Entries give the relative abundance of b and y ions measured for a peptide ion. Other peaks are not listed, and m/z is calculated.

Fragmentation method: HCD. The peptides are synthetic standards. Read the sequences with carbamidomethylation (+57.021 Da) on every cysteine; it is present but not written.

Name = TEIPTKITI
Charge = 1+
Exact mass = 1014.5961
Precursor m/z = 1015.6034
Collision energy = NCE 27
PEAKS
[231.098, 70] b2
[344.182, 80] b3
[441.234, 70] b4
[474.329, 130] y4
[670.377, 180] b6
[672.429, 979] y6
[783.461, 999] b7
[785.513, 200] y7
[884.509, 290] b8
//

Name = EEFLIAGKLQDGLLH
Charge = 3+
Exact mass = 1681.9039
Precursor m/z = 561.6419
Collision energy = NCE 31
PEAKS
[156.077, 999] y1
[259.092, 302] b2
[269.161, 132] y2
[406.161, 151] b3
[439.266, 151] y4
[462.269, 94] y8++
[490.780, 377] y9++
[519.245, 38] b4
[526.298, 923] y10++
[554.293, 132] y5
[582.840, 659] y11++
[639.382, 207] y12++
[682.352, 94] y6
[712.917, 189] y13++
[764.424, 113] b14++
[795.436, 189] y7
[923.531, 19] y8
[980.552, 75] y9
[1051.589, 75] y10
//

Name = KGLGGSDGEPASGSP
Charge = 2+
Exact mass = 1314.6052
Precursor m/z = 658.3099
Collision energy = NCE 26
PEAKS
[116.071, 999] y1
[203.103, 240] y2
[260.124, 60] y3
[299.208, 20] b3
[347.156, 60] y4
[401.190, 20] b9++
[449.717, 120] b10++
[485.235, 150] b11++
[515.246, 270] y6
[528.751, 140] b12++
[557.262, 170] b13++
[600.778, 450] b14++
[615.310, 60] b7
[672.331, 20] b8
[801.374, 739] b9
[898.427, 20] b10
[969.464, 300] b11
[1056.496, 160] b12
[1113.517, 210] b13
[1200.549, 649] b14
//